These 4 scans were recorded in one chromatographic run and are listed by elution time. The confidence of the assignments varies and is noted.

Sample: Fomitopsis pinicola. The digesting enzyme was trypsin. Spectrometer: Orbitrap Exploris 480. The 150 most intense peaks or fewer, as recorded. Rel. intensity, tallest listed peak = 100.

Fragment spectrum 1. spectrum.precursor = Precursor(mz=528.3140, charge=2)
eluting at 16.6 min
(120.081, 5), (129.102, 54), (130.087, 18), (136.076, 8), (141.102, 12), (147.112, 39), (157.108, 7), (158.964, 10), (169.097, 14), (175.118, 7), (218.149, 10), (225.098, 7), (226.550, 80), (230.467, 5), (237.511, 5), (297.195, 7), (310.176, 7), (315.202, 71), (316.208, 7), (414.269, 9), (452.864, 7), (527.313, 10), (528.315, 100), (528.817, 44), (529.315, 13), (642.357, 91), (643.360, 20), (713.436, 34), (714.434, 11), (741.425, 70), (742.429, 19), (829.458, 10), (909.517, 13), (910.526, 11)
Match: RLVSGEVPAK [probable, 90%]
Theoretical neutral mass: 1054.6135 Da
Bond coverage: 4 of 9
Neutral mass: 1054.613 Da
Order not shown by the fragments: R1-E6
Peak assignments: 129.102 = y1-H2O, 130.087 = y1-NH3, 141.102 = internal PA-CO, 147.112 = y1, 169.097 = internal PA, 218.149 = y2, 315.202 = y3, 316.208 = y3 M+1, 414.269 = y4, 528.315 = precursor 2+, 528.817 = precursor 2+ M+1, 529.315 = precursor 2+ M+2, 642.357 = b6, 643.360 = b6 M+1, 741.425 = b7, 742.429 = b7 M+1, 909.517 = b9, 910.526 = b9 M+1

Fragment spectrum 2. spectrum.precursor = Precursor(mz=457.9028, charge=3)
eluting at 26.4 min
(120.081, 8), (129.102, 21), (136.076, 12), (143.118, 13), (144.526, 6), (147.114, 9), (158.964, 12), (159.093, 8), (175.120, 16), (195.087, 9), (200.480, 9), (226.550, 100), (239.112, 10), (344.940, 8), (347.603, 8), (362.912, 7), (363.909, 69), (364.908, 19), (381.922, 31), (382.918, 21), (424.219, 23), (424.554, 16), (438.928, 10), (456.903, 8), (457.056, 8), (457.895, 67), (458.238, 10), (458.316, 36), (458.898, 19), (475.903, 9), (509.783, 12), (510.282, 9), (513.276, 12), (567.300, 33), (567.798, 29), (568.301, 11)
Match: no confident match
Neutral mass: 1370.687 Da

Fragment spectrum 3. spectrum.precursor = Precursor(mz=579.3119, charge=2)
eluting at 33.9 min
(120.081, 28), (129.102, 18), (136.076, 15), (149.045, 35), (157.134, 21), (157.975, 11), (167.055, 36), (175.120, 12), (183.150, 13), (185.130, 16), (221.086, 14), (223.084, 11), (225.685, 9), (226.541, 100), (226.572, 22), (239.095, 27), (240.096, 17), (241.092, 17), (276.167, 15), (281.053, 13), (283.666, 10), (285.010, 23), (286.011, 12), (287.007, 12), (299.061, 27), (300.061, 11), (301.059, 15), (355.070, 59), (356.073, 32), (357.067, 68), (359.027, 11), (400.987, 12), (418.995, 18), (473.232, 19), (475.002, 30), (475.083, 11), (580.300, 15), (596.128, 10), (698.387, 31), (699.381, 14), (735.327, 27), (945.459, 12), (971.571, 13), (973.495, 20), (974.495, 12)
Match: ALSSTPTDLPR [uncertain, 40%]
Neutral mass: 1156.609 Da
Peak assignments: 157.134 = a2, 175.120 = y1, 185.130 = b2, 698.387 = y6, 973.495 = y9, 974.495 = y9 M+1

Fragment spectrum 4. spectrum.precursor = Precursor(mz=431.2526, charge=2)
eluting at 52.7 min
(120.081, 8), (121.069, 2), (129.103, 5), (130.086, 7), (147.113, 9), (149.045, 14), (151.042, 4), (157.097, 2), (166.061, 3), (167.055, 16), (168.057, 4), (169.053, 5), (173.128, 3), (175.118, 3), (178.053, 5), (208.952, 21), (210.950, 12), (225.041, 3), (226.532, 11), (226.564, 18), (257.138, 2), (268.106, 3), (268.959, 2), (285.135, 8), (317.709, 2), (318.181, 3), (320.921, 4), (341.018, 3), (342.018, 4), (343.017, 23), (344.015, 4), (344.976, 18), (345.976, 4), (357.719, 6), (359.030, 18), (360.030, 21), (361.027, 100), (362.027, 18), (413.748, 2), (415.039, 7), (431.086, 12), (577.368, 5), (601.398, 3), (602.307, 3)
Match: FHLGFLK [favoured, 70%]
Neutral mass: 860.491 Da
Peak assignments: 120.081 = immonium F, 129.103 = y1-H2O, 130.086 = y1-NH3, 147.113 = y1, 257.138 = a2, 285.135 = b2, 357.719 = y6 2+, 577.368 = y5, 602.307 = b5